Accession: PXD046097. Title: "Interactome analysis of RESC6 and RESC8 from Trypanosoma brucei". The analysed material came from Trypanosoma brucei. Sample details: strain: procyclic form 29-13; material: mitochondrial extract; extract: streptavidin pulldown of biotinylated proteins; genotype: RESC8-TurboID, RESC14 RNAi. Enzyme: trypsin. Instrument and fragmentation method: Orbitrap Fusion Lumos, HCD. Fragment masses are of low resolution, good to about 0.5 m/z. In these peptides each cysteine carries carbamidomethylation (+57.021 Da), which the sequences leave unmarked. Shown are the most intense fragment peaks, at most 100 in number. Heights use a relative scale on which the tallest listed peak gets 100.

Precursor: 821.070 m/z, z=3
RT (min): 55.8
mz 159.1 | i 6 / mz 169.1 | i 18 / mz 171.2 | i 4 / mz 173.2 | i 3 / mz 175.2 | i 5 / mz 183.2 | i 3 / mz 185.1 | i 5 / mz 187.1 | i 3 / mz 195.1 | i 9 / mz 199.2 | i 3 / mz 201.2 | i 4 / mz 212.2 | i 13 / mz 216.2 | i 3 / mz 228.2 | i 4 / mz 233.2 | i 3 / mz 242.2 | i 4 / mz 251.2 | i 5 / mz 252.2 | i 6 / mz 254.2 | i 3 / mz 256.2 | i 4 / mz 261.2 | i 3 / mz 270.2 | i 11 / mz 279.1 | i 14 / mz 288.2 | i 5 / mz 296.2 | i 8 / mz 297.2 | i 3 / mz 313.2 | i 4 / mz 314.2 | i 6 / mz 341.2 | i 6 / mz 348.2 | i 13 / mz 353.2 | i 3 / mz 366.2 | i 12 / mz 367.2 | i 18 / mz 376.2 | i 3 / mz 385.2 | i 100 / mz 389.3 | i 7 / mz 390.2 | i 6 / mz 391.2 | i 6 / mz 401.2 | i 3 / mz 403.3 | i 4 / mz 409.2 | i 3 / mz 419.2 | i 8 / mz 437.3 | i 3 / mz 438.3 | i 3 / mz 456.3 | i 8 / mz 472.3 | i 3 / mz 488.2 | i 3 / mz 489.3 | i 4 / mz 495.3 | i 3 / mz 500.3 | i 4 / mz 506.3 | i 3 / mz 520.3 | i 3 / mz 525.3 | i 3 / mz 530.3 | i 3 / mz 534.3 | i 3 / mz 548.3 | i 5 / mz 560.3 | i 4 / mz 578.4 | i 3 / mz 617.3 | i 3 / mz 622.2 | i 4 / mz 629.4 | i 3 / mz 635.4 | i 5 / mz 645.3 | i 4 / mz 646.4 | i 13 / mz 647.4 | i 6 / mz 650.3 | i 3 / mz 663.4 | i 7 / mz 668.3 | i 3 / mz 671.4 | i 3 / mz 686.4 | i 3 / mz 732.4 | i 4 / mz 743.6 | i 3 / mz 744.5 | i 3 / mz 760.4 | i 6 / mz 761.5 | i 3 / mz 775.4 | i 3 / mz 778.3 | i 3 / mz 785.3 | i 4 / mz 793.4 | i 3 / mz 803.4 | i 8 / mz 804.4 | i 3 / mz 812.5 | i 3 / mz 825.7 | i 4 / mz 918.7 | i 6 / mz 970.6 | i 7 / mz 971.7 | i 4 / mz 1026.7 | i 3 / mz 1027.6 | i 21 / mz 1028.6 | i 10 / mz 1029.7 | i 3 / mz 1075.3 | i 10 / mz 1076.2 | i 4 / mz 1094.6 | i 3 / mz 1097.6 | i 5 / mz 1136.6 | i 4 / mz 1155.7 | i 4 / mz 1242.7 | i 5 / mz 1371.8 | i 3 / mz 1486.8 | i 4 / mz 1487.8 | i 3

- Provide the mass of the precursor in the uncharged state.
  2460.188 Da, found by subtracting 1.00728 from the m/z and multiplying the difference by 3.

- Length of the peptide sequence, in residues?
  21 residues long.

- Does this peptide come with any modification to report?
  No, none to report.

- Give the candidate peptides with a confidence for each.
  {"NPTPSEWYDESKGPLNPNFLR": "high"}

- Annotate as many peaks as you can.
  159.1 imm W
175.2 y1
195.1 b2-NH3
212.2 b2
270.2 y2-H2O
288.2 y2
296.2 b3-NH3
313.2 b3
578.4 y10²⁺
629.4 y5-NH3
646.4 y5
647.4 y5 iso1
686.4 y12²⁺
760.4 y6
761.5 y6 iso1
812.5 b7
970.6 y8
971.7 y8 iso1
1026.7 y17²⁺
1027.6 y9
1028.6 y9 iso1
1075.3 y18²⁺
1155.7 y10
1242.7 y11
1371.8 y12
1486.8 y13
1487.8 y13 iso1

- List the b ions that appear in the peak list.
  b2, b3 and b7.

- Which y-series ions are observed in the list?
  y1, y2, y5, y6, y8, y9, y10, y11, y12, y13, y17 and y18.